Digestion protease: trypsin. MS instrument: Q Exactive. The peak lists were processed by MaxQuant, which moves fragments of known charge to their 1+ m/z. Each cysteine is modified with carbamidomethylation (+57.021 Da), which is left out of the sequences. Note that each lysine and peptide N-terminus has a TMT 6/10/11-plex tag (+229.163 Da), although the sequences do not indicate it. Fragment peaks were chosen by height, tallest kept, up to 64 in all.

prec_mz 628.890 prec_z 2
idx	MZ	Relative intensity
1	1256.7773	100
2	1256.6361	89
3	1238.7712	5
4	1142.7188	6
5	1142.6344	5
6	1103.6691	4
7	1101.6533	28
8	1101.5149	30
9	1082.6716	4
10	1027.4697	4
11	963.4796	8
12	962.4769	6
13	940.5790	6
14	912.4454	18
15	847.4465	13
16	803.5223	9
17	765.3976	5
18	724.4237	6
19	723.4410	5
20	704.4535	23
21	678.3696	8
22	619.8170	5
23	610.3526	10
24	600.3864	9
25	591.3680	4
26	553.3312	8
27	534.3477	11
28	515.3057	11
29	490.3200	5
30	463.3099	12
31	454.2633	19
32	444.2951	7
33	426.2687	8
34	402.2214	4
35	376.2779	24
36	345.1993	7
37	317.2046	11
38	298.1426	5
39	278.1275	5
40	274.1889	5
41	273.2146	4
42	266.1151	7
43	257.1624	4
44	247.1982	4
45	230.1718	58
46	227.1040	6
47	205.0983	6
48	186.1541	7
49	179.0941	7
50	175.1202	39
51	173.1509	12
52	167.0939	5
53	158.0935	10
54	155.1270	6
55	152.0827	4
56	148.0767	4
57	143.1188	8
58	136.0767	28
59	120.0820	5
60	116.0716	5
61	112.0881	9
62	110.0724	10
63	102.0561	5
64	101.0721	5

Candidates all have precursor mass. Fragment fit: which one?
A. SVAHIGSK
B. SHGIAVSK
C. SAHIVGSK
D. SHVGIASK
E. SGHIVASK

It's D: SHVGIASK.

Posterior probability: 99%
Interpreted peaks:
1256.7773  precursor
230.1718  whole tag
376.2779  y1
704.4535  y5
454.2633  b2
463.3099  y2
317.2046  b1
534.3477  y3
610.3526  b4
110.0724  H immonium
803.5223  y6
553.3312  b3
426.2687  a2
940.5790  y7
723.4410  b5